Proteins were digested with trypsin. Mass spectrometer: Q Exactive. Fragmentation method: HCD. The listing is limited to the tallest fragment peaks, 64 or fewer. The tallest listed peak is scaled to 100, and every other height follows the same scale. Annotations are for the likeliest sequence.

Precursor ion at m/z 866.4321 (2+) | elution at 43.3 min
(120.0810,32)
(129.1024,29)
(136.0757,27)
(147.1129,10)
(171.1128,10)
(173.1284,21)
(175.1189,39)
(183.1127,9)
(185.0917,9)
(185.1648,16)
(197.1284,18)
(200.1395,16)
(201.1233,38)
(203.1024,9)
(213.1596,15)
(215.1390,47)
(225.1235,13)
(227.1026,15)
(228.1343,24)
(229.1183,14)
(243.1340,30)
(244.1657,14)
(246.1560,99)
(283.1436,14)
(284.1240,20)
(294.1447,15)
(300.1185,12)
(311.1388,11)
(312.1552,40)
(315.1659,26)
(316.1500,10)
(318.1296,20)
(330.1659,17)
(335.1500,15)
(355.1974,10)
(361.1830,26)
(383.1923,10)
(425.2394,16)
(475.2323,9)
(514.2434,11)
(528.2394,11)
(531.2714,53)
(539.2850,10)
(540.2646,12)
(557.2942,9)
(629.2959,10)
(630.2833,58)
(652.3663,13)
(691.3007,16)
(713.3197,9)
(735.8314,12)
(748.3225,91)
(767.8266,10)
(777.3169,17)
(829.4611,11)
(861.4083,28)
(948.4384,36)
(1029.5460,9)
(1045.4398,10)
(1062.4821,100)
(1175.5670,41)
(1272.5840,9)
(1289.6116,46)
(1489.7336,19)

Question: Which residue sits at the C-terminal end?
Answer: Residue: arginine (R).

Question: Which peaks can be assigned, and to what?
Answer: {"y1 +R": 175.1189, "y2 +C(+57.02)": 335.1500, "y4 +PV": 531.2714, "y5 +C(+57.02)": 691.3007, "y6 +G": 748.3225, "y7 +I": 861.4083, "y8 +S": 948.4384, "y9 +N": 1062.4821, "y10 +I": 1175.5670, "y11 +N": 1289.6116, "y13 +SL": 1489.7336, "b2 +EI": 243.1340, "b3 +S": 330.1659, "b5 +LN": 557.2942, "y4-NH3": 514.2434, "y11-NH3": 1272.5840, "b2-H2O": 225.1235, "b3-H2O": 312.1552, "b4-H2O": 425.2394, "b5-H2O": 539.2850, "b5-NH3": 540.2646, "b6-H2O": 652.3663, "a2": 215.1390, "IG internal": 171.1128, "IS-CO internal": 173.1284, "IS-H2O internal": 183.1127, "PV internal": 197.1284, "LN-CO internal": 200.1395, "IS internal": 201.1233, "LN internal": 228.1343, "SLN internal": 315.1659}

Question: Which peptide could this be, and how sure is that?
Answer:
1. EISLNINSIGC(+57.02)PVC(+57.02)R (99%)

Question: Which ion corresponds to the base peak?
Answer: For m/z 1062.4821, the assignment is y9: the last 9 residues (NSIGCPVCR), charge 1+.

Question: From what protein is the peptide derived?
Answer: Histidine--tRNA ligase (hisS, A3DF35, Acetivibrio thermocellus), residues 158 to 172.

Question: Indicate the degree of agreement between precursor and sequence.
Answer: The expected m/z is 866.4295, making the error +3.0 ppm.